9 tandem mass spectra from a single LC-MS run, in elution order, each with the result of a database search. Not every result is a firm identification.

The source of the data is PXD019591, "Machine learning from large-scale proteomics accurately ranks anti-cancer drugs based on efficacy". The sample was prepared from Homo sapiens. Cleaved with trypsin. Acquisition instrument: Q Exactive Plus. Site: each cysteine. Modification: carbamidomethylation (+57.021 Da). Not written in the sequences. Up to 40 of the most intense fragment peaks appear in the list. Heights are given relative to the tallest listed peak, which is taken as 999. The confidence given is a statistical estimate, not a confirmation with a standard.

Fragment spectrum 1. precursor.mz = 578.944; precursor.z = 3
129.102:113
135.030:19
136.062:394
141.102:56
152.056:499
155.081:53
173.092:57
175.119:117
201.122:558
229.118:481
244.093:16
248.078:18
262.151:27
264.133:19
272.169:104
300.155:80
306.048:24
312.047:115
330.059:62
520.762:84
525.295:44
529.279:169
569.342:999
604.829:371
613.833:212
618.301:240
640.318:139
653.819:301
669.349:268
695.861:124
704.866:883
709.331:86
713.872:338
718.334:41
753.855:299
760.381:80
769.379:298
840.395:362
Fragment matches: y1 175.12 | a2 201.12 | b2 229.12 | y2 262.15 | b3 300.16 | y5 569.34 | y13-H3PO4 2+ 604.83 | y12 2+ 618.30 | y13 2+ 653.82 | y14-H3PO4 2+ 669.35 | y15-H3PO4 2+ 704.87 | y14-H2O 2+ 709.33 | y14 2+ 718.33 | y15 2+ 753.86 | y16-H3PO4 2+ 769.38
Proposed peptides:
#1 VEAEAGGSGART(+79.97)PPLSR (medium, 75%)
#2 VEAEAGGS(+79.97)GARTPPLSR (very low, 25%)
Too few site-determining ions to place the modification firmly.

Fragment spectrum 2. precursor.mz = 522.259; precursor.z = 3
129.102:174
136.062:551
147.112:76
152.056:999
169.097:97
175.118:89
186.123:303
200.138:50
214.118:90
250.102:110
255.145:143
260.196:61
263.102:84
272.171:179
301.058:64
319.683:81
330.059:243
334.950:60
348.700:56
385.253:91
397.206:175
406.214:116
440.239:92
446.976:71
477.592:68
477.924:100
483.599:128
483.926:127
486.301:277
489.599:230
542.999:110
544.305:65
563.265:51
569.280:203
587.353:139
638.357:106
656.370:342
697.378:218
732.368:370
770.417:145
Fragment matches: y1 175.12 | y2-NH3 255.15 | y2 272.17 | y3 385.25 | b6-H2O 2+ 397.21 | b6 2+ 406.21 | b3 440.24 | y4 486.30 | precursor-H3PO4 3+ 489.60 | y9 2+ 563.27 | b4 569.28 | y5 587.35 | y6-H3PO4 656.37 | b5 697.38 | y7-H3PO4 770.42
Proposed peptides:
#1 RPWEKNS(+79.97)TTLPR (fairly high, 95%)

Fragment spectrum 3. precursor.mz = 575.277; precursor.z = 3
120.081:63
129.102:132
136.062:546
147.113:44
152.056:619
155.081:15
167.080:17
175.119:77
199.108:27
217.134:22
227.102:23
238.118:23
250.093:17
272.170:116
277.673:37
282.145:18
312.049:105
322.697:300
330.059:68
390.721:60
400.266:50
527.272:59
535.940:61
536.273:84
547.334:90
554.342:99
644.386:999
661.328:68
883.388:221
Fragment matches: Imm-F 120.08 | y1 175.12 | b2 199.11 | y2 272.17 | b3-H2O 282.15 | y5 2+ 322.70 | y3 400.27 | y4 547.33 | y5 644.39 | b9-H3PO4 883.39
Proposed peptides:
#1 TPTQTNGS(+79.97)NVPFKPR (very low, 35%)
#2 TPT(+79.97)QTNGSNVPFKPR (very low, 25%)
#3 T(+79.97)PTQTNGSNVPFKPR (very low, 20%)
#4 TPTQT(+79.97)NGSNVPFKPR (very low, 15%)
Too few site-determining ions to place the modification firmly.

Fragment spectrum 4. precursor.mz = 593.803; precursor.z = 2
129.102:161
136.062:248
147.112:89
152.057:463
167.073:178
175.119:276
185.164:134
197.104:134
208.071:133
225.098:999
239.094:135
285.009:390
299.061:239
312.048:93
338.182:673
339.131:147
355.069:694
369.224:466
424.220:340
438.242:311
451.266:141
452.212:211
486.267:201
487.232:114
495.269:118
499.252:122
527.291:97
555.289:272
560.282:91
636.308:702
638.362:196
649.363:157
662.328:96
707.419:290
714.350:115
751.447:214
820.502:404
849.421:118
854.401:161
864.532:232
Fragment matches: y1 175.12 | a2 197.10 | b2 225.10 | b3 338.18 | y3 369.22 | y4-H3PO4 438.24 | b4 451.27 | y6-H3PO4 638.36 | y7-H3PO4 751.45 | y7 849.42 | y8-H3PO4 864.53
Proposed peptides:
#1 SHLIVTS(+79.97)PPR (fairly high, 95%)

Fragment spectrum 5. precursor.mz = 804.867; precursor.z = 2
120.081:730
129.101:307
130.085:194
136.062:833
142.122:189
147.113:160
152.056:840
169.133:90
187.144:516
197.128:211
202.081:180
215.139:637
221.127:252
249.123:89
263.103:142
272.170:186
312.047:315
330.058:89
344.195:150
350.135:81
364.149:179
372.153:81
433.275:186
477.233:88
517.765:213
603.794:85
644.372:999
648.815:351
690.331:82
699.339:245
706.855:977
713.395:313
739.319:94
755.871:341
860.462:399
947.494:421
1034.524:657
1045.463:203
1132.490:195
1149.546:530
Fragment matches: Imm-F 120.08 | y1-H2O 129.10 | y1-NH3 130.09 | y1 147.11 | a2 187.14 | b2-H2O 197.13 | b2 215.14 | internal TF-CO 221.13 | internal TF 249.12 | internal FD 263.10 | b3-H2O 344.20 | internal FDS 350.14 | internal TFD 364.15 | y4 433.28 | b4 477.23 | y10-H3PO4 2+ 517.77 | y6 644.37 | y12-H3PO4 2+ 648.82 | y13-H3PO4 2+ 699.34 | y7-H3PO4 713.40 | y13-H2O 2+ 739.32 | precursor-H3PO4 2+ 755.87 | y8-H3PO4 860.46 | y9-H3PO4 947.49 | y10-H3PO4 1034.52 | y9 1045.46 | y10 1132.49 | y11-H3PO4 1149.55
Proposed peptides:
#1 LTFDSSFS(+79.97)PNTGKK (high, 99%)

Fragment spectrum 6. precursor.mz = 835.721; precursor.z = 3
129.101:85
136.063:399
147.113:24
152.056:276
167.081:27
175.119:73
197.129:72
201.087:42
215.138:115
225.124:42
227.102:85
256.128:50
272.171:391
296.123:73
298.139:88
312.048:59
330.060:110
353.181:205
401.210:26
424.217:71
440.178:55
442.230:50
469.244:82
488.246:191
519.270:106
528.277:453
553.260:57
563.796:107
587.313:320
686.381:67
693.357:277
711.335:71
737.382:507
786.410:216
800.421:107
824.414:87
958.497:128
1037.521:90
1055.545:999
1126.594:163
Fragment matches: y1 175.12 | internal AE 201.09 | a2 215.14 | b2-H2O 225.12 | internal PE 227.10 | internal PGT 256.13 | y2 272.17 | internal PEA 298.14 | b3-H2O 353.18 | y3 401.21 | b4-H2O 424.22 | b4 442.23 | y4 488.25 | y10-H2O 2+ 519.27 | y10 2+ 528.28 | b5-H2O 553.26 | y11 2+ 563.80 | y5 587.31 | y6 686.38 | y7 800.42 | b8-H2O 824.41 | y9 958.50 | y10 1055.55 | y11 1126.59
Proposed peptides:
#1 ELQAEATVSGS(+79.97)PEAPGTNVVSEPR (medium, 70%)
#2 ELQAEATVS(+79.97)GSPEAPGTNVVSEPR (very low, 10%)
#3 ELQAEAT(+79.97)VSGSPEAPGTNVVSEPR (very low, 10%)
Too few site-determining ions to place the modification firmly.

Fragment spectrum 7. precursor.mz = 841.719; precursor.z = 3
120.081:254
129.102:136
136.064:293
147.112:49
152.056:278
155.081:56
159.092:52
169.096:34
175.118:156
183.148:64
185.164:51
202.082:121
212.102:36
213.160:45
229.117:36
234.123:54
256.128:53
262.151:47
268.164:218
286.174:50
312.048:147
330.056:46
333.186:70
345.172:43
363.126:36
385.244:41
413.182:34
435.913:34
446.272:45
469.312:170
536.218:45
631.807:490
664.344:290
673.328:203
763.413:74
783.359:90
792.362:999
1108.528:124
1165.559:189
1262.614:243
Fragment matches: Imm-F 120.08 | b2-H2O 155.08 | y1 175.12 | internal LV-CO 185.16 | internal GGS 202.08 | internal PGG 212.10 | internal LV 213.16 | internal VE 229.12 | y2 262.15 | b3-H2O 268.16 | b3 286.17 | y3 333.19 | b4 385.24 | y4 446.27 | y14 2+ 631.81 | y6 664.34 | y15-H3PO4 2+ 673.33 | y7 763.41 | y12 1108.53 | y13 1165.56 | y14 1262.61
Proposed peptides:
#1 ATLVESSTSGFT(+79.97)PGGGGSSVSMIASR (low, 50%)
#2 ATLVES(+79.97)STSGFTPGGGGSSVSMIASR (very low, 10%)
#3 ATLVESS(+79.97)TSGFTPGGGGSSVSMIASR (very low, 10%)
#4 ATLVESSTS(+79.97)GFTPGGGGSSVSMIASR (very low, 10%)
#5 anything else (very low, 20%)
Too few site-determining ions to place the modification firmly.

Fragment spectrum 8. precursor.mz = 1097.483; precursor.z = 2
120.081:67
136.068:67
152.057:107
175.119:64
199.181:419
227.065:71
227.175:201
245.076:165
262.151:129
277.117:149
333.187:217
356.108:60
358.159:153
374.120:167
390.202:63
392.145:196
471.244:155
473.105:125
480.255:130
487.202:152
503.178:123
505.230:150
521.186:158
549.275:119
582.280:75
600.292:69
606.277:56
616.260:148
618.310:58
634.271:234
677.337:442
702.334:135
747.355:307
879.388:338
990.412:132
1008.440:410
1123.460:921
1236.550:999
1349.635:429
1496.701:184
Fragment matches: Imm-F 120.08 | y1 175.12 | a2 199.18 | internal ED-H2O 227.07 | b2 227.18 | internal ED 245.08 | y2 262.15 | internal EF 277.12 | y3 333.19 | internal EDE-H2O 356.11 | internal IED 358.16 | internal EDE 374.12 | internal EFI 390.20 | internal DEF 392.15 | b4 471.24 | y4 480.26 | internal IEDE 487.20 | internal DEFI 505.23 | internal EDEF 521.19 | y5-H3PO4 549.28 | b5-H2O 582.28 | b5 600.29 | y6-H3PO4 677.34 | b6 747.36 | y8-H3PO4 879.39 | y9-H3PO4 1008.44 | y10-H3PO4 1123.46 | y11-H3PO4 1236.55 | y12-H3PO4 1349.64 | y13-H3PO4 1496.70
Proposed peptides:
#1 LIEDEFIIDESDQS(+79.97)FASR (high, 98%)

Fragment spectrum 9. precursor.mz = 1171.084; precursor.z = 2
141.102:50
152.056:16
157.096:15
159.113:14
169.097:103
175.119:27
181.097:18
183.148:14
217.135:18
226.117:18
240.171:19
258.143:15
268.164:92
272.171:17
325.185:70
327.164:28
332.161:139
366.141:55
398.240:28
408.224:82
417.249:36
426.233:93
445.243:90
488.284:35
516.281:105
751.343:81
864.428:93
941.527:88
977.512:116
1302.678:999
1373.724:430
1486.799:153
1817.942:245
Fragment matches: internal VG 157.10 | b2-H3PO4 169.10 | y1 175.12 | internal VGT 258.14 | b3-H3PO4 268.16 | b4-H3PO4 325.19 | internal GTPA 327.16 | internal PAY 332.16 | b3 366.14 | b5-H3PO4 426.23 | internal PAYL 445.24 | internal PAYLA 516.28 | y6 751.34 | y7 864.43 | y8 977.51 | y11 1302.68 | y12 1373.72 | y13 1486.80 | y16 1817.94
Proposed peptides:
#1 S(+79.97)VVGTPAYLAPEVLLNQGYNR (high, 99%)